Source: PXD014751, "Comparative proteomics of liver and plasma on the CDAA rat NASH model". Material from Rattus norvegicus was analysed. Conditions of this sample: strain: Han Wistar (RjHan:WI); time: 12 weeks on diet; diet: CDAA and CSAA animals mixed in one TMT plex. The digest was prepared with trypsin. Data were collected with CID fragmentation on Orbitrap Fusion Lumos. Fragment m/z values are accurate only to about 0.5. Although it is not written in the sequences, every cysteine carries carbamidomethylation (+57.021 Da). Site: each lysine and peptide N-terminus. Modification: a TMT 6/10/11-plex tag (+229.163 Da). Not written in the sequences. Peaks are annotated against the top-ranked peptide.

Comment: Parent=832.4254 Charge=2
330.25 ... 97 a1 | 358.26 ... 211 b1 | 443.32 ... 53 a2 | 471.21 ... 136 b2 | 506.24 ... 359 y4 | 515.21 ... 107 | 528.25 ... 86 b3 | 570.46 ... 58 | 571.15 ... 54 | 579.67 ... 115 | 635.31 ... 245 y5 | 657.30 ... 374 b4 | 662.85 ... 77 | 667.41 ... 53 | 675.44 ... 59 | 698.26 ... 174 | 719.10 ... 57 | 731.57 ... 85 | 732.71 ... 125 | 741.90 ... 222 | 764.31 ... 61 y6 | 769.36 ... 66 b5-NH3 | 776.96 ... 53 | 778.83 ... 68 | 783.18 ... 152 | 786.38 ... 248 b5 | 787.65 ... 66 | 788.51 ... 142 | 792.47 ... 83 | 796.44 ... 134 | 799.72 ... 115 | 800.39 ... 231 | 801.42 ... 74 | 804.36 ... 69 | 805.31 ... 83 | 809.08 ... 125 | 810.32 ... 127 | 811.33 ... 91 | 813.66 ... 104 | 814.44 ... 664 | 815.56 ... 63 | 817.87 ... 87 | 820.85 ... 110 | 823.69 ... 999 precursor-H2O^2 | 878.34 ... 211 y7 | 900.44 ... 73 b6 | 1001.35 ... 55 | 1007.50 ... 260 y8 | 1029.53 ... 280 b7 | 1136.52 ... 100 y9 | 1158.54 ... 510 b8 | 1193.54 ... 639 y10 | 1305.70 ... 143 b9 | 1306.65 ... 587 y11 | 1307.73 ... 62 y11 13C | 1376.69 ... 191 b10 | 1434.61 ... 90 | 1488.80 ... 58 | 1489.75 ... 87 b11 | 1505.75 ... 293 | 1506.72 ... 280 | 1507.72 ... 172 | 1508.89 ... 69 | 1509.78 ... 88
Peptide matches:
1) QLGEENEEFALR, high
Modifications: only the fixed ones | Theoretical neutral mass: 1662.8416 Da | Mass error: -3.2 ppm | Matched intensity: 55% | Precursor neutral mass: 1662.836 Da | Order taken from the database: none